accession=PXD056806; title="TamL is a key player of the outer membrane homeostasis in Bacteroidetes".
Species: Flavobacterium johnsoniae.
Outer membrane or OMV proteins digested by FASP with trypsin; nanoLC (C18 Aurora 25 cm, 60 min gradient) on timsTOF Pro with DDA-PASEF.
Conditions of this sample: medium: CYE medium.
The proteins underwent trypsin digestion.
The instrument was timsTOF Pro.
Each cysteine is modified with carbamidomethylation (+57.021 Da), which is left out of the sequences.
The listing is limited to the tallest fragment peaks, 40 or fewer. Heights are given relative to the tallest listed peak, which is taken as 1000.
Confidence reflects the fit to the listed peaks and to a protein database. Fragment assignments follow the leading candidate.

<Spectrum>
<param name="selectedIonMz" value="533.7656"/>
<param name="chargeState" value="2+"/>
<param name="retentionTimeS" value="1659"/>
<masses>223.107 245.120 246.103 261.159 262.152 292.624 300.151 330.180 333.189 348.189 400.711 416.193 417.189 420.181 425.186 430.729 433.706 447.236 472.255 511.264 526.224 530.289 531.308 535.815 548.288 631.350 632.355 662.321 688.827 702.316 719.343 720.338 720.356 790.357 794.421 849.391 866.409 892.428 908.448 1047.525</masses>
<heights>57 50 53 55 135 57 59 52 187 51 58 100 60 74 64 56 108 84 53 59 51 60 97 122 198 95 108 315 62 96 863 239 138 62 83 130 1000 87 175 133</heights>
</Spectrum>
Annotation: 262.152 is y2 | 333.189 is y3 | 447.236 is y4 | 548.288 is y5 | 662.321 is y6 | 719.343 is y7 | 866.409 is y8 | 433.706 is y8++ | 348.189 is b3 | 892.428 is b9 | 245.120 is y2-NH3 | 702.316 is y7-NH3 | 849.391 is y8-NH3 | 330.180 is b3-H2O | 261.159 is internal-LF
Call: SLFGNTNASR [0.99]
Modifications: none; Formula: C44H71N15O16; Monoisotopic mass: 1065.5203 Da; Precursor error: -3.4 ppm; Share of listed intensity explained: 61%; Bonds covered: 8 of 9; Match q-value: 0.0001; Measured neutral mass: 1065.517 Da; Stretches of unproven order: S1-L2